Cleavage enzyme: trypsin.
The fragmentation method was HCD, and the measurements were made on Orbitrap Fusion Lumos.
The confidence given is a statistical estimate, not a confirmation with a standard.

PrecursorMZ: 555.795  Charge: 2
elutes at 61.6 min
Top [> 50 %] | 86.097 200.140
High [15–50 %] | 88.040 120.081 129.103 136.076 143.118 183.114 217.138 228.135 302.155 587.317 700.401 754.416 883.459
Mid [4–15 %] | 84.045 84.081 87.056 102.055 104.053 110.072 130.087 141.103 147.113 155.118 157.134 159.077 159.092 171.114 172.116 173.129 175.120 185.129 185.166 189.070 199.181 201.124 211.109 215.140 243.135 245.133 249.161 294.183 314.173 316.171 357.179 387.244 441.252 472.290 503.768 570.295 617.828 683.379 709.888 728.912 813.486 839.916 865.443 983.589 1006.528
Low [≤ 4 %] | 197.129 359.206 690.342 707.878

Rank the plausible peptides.
NLEAIEFFK - 99%

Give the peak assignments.
84.05	Imm-E-H2O
84.08	Imm-K-NH3
86.10	Imm-L/I
87.06	a1
102.06	Imm-E
120.08	Imm-F
129.10	y1-H2O
130.09	y1-NH3
147.11	y1
157.13	int. AI-CO
185.13	int. AI
200.14	a2
211.11	b2-NH3
215.14	int. LE-CO
228.14	b2
243.14	int. LE
294.18	y2
314.17	int. LEA
357.18	b3
441.25	y3
570.30	y4
683.38	y5
754.42	y6
865.44	y7-H2O
883.46	y7

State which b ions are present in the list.
b2 and b3.